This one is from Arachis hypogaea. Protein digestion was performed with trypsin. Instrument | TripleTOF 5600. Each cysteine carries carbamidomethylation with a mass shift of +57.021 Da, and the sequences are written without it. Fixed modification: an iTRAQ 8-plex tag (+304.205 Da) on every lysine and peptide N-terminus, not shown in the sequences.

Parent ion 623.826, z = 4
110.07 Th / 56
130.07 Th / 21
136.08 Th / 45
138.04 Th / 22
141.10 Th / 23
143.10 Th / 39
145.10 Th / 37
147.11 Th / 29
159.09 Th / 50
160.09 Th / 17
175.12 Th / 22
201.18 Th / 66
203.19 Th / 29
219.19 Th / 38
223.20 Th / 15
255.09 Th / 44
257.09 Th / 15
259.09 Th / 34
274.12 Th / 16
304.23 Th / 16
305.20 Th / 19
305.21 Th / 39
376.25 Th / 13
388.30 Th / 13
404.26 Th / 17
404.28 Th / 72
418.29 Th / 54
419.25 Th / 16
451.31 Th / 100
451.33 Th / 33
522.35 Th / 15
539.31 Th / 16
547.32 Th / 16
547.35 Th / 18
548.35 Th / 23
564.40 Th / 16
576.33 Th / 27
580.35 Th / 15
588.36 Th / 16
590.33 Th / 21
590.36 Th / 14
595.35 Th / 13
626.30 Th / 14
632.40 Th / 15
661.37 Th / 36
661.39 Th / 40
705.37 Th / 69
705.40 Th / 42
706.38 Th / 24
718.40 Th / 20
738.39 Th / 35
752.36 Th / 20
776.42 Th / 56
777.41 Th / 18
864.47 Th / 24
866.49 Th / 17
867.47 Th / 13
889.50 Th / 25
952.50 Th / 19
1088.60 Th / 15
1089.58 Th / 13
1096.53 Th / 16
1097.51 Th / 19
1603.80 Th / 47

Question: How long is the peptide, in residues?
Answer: Length: 16 residues.

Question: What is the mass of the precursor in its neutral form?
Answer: 2491.275 Da, calculated as (m/z − 1.00728) × 4.

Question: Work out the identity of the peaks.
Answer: {"451.31": "y1 +K", "864.47": "y4 +FEH", "1088.60": "y6 +HS", "1603.80": "y11", "404.28": "b1 +V", "590.36": "b2 +W", "705.40": "b3 +D", "776.42": "b4 +A", "889.50": "b5 +L", "110.07": "immonium H", "159.09": "immonium W", "305.21": "intact tag"}

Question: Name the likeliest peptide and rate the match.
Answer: VWDALTGDELHSFEHK, high, 98%